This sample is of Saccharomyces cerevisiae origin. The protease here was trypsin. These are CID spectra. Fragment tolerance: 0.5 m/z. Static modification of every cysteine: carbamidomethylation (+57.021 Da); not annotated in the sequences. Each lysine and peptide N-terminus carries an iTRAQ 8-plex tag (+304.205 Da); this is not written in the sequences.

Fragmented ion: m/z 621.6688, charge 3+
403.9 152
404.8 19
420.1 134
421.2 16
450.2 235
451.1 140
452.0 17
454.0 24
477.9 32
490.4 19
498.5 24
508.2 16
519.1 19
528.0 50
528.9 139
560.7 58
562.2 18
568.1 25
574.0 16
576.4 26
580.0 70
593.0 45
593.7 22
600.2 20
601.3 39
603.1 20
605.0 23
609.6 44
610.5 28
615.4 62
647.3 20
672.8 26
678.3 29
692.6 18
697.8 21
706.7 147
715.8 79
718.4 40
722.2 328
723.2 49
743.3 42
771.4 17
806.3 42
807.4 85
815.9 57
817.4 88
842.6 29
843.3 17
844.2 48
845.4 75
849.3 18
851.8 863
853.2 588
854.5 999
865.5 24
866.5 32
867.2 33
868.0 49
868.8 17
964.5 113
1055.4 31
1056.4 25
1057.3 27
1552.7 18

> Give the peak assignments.
b1 (420.1) | b1 iso1 (421.2) | y4++ (450.2) | b8++ (560.7) | b3 (576.4) | b4 (647.3) | y9++ (672.8) | b10-H2O++ (697.8) | b10++ (706.7) | b5 (718.4) | y10++ (722.2) | y3 (743.3) | b6 (849.3) | b7 (964.5)

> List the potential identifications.
1. DVGAAMDRYEK (99%)

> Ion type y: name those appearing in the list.
y3, y4, y9 and y10.

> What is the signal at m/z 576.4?
That's b3 at m/z 576.4, in other words the first 3 residues (DVG), charge 1+.

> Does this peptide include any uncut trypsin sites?
Missed cleavage count: 1; located after R8.